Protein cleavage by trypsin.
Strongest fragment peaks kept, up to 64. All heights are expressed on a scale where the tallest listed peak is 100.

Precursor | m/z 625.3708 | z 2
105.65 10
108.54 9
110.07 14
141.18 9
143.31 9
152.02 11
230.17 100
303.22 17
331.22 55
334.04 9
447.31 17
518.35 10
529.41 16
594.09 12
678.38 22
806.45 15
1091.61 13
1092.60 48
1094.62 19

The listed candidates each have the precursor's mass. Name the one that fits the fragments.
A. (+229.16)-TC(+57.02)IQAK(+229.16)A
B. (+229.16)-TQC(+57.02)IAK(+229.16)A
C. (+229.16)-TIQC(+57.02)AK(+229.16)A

The answer is (+229.16)-TIQC(+57.02)AK(+229.16)A, option C. Matched b and y ions: 3 for A, 3 for B and 5 for C.

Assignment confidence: near certain, 99%
Peaks accounted for:
y2 +K(+229.16)A	447.31
y3 +A	518.35
y4 +C(+57.02)	678.38
y5 +Q	806.45
b1 +(+229.16)-T	331.22
a1	303.22
cleaved tag	230.17